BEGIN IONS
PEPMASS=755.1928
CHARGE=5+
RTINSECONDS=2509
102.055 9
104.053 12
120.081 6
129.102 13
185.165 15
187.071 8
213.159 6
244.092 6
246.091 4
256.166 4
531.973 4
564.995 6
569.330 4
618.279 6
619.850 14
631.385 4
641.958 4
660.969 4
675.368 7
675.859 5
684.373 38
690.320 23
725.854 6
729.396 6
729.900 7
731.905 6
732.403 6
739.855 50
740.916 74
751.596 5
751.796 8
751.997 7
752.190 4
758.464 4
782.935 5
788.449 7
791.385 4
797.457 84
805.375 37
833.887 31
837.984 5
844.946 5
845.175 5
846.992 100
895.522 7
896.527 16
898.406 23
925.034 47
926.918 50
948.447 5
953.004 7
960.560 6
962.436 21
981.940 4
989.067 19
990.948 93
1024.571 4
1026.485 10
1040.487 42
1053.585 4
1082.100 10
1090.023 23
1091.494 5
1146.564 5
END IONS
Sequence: ASRPYDVDRDGFVMGEGAGVVILETLEHAQKRGAK
Chance of being right: 99%
Alternative assignments: none found
Modifications: none
Calculated monoisotopic mass: 3770.9162 Da
Explained intensity: 93%
Bonds covered: 17 of 34
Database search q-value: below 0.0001
Neutral mass: 3770.928 Da
Residues the ladder does not order: A1-D6, V7-V13, A29-K35
Identified fragments: 102.055 -> imm(E), 104.053 -> imm(M), 120.081 -> imm(F), 129.102 -> y1-H2O, 185.165 -> int. VI-CO, 187.071 -> int. GE, 213.159 -> int. VI, 244.092 -> int. GEG, 256.166 -> int. GVV, 531.973 -> y14^3+, 564.995 -> y15^3+, 569.330 -> y10^2+, 618.279 -> b17^3+, 619.850 -> y11^2+, 641.958 -> b18^3+, 660.969 -> b19^3+, 675.368 -> y12-H2O^2+, 675.859 -> y12-NH3^2+, 684.373 -> y12^2+, 690.320 -> b6, 731.905 -> y13-H2O^2+, 732.403 -> y13-NH3^2+, 739.855 -> b13^2+, 740.916 -> y13^2+, 751.596 -> parent-H2O^5+, 751.796 -> parent-H2O^5+ iso1, 751.997 -> parent-H2O^5+ iso2, 758.464 -> y7, 788.449 -> y14-H2O^2+, 797.457 -> y14^2+, 805.375 -> b14^2+, 833.887 -> b15^2+, 837.984 -> y15-H2O^2+, 846.992 -> y15^2+, 895.522 -> y8, 896.527 -> y16^2+, 898.406 -> b16^2+, 925.034 -> y17^2+, 926.918 -> b17^2+, 960.560 -> y18^2+, 962.436 -> b18^2+, 981.940 -> b19-H2O^2+, 989.067 -> y19^2+, 990.948 -> b19^2+, 1024.571 -> y9, 1040.487 -> b20^2+, 1053.585 -> y20^2+, 1082.100 -> y21^2+, 1090.023 -> b21^2+, 1146.564 -> b22^2+

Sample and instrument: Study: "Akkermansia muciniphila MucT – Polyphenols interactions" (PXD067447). Organism(s): Akkermansia muciniphila ATCC BAA-835. Sample conditions: strain: MucT (ATCC BAA-835); material: cells; medium: basal medium; treatment: vehicle control; time: 21 h. Cleavage enzyme: trypsin. Fragment spectra were generated by HCD and measured on Orbitrap Exploris 480.